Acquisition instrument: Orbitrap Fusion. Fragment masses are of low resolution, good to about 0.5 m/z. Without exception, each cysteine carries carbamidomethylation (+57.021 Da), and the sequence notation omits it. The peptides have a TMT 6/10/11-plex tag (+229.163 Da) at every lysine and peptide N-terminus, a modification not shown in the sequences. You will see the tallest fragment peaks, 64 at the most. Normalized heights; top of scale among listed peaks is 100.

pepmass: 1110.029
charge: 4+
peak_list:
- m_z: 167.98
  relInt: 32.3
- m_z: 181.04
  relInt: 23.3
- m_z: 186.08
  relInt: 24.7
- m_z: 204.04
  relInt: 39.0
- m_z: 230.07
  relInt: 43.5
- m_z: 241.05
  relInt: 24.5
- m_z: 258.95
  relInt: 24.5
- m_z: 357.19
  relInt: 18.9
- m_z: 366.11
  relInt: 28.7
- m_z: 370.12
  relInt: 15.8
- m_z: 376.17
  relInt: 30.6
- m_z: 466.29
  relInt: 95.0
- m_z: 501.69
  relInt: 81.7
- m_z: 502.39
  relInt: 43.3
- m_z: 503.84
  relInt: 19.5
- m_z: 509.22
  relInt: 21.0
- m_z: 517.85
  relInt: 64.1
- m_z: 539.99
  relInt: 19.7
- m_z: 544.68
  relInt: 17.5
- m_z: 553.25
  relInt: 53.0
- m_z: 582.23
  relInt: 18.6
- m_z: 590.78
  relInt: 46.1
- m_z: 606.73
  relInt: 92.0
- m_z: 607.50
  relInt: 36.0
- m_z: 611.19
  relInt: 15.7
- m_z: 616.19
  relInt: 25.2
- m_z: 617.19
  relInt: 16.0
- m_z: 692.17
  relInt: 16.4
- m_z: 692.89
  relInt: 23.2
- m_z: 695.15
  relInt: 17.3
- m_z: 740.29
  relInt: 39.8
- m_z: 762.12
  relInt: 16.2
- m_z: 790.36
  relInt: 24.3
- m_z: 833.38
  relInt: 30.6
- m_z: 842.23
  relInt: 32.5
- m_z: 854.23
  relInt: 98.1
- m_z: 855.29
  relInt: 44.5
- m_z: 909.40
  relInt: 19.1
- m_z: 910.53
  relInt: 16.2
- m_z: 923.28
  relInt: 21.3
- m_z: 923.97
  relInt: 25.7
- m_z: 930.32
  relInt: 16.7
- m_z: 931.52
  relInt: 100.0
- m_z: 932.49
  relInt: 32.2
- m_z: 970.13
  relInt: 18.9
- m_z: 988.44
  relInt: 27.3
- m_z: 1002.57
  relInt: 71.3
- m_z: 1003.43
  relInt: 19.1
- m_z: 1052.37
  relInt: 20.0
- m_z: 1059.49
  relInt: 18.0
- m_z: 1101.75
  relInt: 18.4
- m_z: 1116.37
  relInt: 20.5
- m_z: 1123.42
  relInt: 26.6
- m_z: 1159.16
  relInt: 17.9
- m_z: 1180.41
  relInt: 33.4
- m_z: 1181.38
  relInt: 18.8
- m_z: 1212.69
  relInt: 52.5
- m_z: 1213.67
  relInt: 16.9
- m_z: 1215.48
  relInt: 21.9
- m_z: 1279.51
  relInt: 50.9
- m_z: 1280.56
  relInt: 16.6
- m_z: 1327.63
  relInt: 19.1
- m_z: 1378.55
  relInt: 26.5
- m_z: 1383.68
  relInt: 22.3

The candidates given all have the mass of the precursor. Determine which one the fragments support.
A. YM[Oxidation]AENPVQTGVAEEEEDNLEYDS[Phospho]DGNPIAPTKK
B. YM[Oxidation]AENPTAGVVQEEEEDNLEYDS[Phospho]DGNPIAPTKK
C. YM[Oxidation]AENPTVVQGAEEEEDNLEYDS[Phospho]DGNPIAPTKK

Choose B, YM[Oxidation]AENPTAGVVQEEEEDNLEYDS[Phospho]DGNPIAPTKK. Matched b and y ions: 15 for A, 19 for B and 16 for C.

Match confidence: 98%
Annotation:
ion	m/z
y4	931.52
b5	854.23
y4^2+	466.29
y7^2+	606.73
y5^2+	501.69
y5	1002.57
y7	1212.69
b10	1279.51
b5 isotope	855.29
b4	740.29
b9	1180.41
y4 isotope	932.49
y11^2+	833.38
y1	376.17
b8	1123.42
b11	1378.55
y9	1383.68
b7	1052.37
y5 isotope	1003.43
b9 isotope	1181.38
y16-H3PO4^2+	1101.75
y17-H3PO4^2+	1159.16
y7 isotope	1213.67
b10 isotope	1280.56
b3	611.19